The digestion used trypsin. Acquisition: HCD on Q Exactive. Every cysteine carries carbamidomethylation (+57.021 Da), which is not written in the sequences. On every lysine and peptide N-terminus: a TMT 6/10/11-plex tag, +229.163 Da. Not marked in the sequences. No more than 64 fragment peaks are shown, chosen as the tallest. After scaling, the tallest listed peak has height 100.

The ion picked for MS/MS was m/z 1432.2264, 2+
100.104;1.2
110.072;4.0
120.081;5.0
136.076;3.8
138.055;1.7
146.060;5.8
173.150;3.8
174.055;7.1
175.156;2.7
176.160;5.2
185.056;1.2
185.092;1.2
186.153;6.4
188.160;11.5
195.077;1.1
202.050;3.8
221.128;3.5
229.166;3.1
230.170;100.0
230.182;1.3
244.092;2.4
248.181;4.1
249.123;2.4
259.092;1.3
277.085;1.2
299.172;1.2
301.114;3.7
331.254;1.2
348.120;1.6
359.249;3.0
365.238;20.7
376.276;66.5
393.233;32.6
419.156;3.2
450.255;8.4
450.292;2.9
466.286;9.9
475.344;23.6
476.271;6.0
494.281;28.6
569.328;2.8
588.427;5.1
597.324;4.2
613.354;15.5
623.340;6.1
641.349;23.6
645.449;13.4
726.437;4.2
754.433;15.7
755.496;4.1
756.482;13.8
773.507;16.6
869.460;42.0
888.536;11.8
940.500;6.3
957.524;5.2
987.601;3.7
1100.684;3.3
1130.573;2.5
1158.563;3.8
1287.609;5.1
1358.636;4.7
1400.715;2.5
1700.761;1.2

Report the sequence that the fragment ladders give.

For precursor m/z 1432.2264 and charge 2+: neutral mass 2862.438 Da.

y series read C-terminus first; origin at water plus a proton (19.018):
y1 376.276: +357.258 = K(+229.16)
y2 475.344: +99.068 = V
y3 588.427: +113.083 = L/I
y4 645.449: +57.022 = G
y5 773.507: +128.058 = Q
y6 888.536: +115.029 = D
y7 987.601: +99.065 = V
y8 1100.684: +113.083 = L/I
From: last y ion; to: whole peptide (MH+); difference: 1762.76 = unidentified residues

b ladder (N-terminus first), start = proton (1.007):
b1 393.233: +392.226 = Y with the terminal +229.16
b2 494.281: +101.048 = T
b3 641.349: +147.068 = F
b4 754.433: +113.084 = L/I
b5 869.460: +115.027 = D
b6 940.500: +71.040 = A
b? 1158.563: +218.063 = a gap consistent with A + M(+15.99), or M + S
b? 1287.609: +129.046 = E
b? 1358.636: +71.027 = A

Given the precursor mass, the b ion at 1358.636 and the y ion at 1100.684 break bonds that are 405.13 apart: unidentified residues

Sequence with mass gaps: YTFLDA<218.063>EA<405.13>LVDQGLVK. L stands for leucine or isoleucine, which have the same mass.

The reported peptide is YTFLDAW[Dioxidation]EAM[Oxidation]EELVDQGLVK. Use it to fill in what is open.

W[Dioxidation] accounts for the 218.063 gap (calc. 218.069).
M[Oxidation]EE accounts for the 405.13 gap (calc. 405.121).
Total: 2862.440 Da calculated, 2862.438 Da from the precursor.

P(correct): 90%
Annotation: 376.276: y1+, 475.344: y2+, 588.427: y3+, 645.449: y4+, 773.507: y5+, 888.536: y6+, 987.601: y7+, 1100.684: y8+, 393.233: b1+, 494.281: b2+, 641.349: b3+, 754.433: b4+, 869.460: b5+, 940.500: b6+, 1158.563: b7+, 1287.609: b8+, 1358.636: b9+, 359.249: y1-NH3+, 756.482: y5-NH3+, 476.271: b2-H2O+, 623.340: b3-H2O+, 365.238: a1+, 466.286: a2+, 613.354: a3+, 726.437: a4+, 1130.573: a7+, 221.128: TF-CO internal, 244.092: DQ internal, 249.123: TF internal, 259.092: EE internal, 277.085: M[Oxidation]E internal, 299.172: QGL internal, 301.114: DQG internal, 348.120: W[Dioxidation]E internal, 419.156: AW[Dioxidation]E internal, 120.081: F immonium, 136.076: Y immonium, 230.170: whole tag